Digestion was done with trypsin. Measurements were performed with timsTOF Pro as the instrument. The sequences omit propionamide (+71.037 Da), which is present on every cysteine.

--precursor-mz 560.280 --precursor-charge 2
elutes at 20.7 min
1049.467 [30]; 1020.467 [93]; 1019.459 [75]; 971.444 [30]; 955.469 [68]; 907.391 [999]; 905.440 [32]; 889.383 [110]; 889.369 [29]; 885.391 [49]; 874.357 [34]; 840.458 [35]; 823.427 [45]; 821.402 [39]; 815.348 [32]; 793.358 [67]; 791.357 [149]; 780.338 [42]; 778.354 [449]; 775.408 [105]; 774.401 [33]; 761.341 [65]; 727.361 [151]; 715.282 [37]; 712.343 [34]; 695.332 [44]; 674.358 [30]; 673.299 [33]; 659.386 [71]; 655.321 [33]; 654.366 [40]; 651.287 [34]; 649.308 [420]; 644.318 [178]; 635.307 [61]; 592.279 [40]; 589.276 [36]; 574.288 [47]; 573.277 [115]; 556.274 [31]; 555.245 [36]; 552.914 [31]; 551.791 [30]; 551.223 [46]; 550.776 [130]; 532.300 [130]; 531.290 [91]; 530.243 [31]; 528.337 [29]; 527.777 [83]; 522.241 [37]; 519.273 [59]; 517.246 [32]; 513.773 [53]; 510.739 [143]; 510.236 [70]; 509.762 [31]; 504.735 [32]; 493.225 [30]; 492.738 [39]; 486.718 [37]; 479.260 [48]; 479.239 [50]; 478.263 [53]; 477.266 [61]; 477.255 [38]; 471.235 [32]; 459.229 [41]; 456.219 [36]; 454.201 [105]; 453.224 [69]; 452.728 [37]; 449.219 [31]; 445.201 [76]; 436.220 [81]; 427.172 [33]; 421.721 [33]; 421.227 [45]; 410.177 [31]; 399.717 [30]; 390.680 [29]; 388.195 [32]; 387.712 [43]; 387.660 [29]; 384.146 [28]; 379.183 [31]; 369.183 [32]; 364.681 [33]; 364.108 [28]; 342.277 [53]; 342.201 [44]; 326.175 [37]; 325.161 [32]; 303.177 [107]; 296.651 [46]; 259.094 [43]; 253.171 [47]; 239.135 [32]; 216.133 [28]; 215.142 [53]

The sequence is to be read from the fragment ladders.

The precursor m/z of 560.280 at charge 2+ translates to a neutral mass of 1118.545 Da.

y series read C-terminus first; origin at water plus a proton (19.018):
y ion 477.255: +458.237 = a gap, left open
y ion 592.279: +115.024 = D
y ion 649.308: +57.029 = G
y ion 778.354: +129.046 = E
y ion 907.391: +129.037 = E
y ion 1020.467: +113.076 = L/I
Taking the last y ion from MH+ leaves 99.09 = V

The steps fix VLEEGD<gap 458.237>, where a mass stands for residues that they leave open. L stands for leucine or isoleucine, which have the same mass.

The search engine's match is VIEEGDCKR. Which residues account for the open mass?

C(pam)KR weighs 458.242, for the gap of 458.237.
Calculated mass 1118.539 Da; observed 1118.545 Da.

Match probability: 99%
Peaks accounted for:
ion	m/z
y3	477.255
y4	592.279
y4^2	296.651
y5	649.308
y5^2	325.161
y6	778.354
y7	907.391
y7^2	454.201
y8	1020.467
y8^2	510.739
b3	342.201
y7-18	889.383
y7-18^2	445.201